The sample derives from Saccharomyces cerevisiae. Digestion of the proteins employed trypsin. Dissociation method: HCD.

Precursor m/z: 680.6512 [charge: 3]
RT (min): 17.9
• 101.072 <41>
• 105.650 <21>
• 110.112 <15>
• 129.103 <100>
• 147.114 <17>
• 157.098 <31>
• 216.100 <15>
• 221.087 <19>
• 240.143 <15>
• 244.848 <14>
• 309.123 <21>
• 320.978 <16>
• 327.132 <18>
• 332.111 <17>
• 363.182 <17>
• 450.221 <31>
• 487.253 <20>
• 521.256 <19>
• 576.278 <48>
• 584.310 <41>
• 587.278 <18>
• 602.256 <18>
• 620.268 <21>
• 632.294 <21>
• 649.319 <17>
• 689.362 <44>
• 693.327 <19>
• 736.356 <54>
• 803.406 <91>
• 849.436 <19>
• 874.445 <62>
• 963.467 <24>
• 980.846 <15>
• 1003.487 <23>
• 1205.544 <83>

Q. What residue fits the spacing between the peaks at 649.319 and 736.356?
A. Observed 87.037, residue mass 87.032, matched to serine (S).

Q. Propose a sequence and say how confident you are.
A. QSQFEQSNQNLSQASSEK, probability 99%

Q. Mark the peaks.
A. 101.072 -> a1; 129.103 -> y1-H2O; 147.114 -> y1; 216.100 -> b2; 327.132 -> b3-NH3; 363.182 -> y3; 450.221 -> y4; 521.256 -> y5; 602.256 -> b5-H2O; 620.268 -> b5; 632.294 -> y6-NH3; 649.319 -> y6; 736.356 -> y7; 849.436 -> y8; 963.467 -> y9

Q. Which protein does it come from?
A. Cytochrome c oxidase assembly protein COX20, mitochondrial (COX20, Q04935), residues 182 to 199.